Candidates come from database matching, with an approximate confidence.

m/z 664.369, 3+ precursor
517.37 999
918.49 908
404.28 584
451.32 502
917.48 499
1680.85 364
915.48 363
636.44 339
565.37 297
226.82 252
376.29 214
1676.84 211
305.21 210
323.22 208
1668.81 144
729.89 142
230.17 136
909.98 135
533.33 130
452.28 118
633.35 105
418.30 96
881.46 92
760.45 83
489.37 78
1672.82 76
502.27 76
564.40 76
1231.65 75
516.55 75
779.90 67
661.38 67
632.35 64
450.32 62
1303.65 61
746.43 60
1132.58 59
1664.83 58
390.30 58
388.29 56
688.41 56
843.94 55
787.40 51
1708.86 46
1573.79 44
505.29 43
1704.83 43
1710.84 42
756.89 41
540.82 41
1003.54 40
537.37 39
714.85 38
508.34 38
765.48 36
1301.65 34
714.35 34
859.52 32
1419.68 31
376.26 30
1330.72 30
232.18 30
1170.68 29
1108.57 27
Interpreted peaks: y1 451.32 | y2 564.40 | y4 765.48 | y6 1003.54 | y6^2+ 502.27 | y7 1132.58 | y8 1231.65 | y9 1330.72 | y10^2+ 729.89 | y11 1573.79 | y11^2+ 787.40 | b1 418.30 | b2 533.33 | b3 661.38 | b4 760.45 | b5 859.52 | a1 390.30 | cleaved tag 305.21
Proposed peptides:
1. (tmtpro)-IDQVVESESNLK(tmtpro) with a sodium ion in place of a proton (+21.982 Da); the site is not settled 90%

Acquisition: Digestion: trypsin. Run on Orbitrap Fusion Lumos.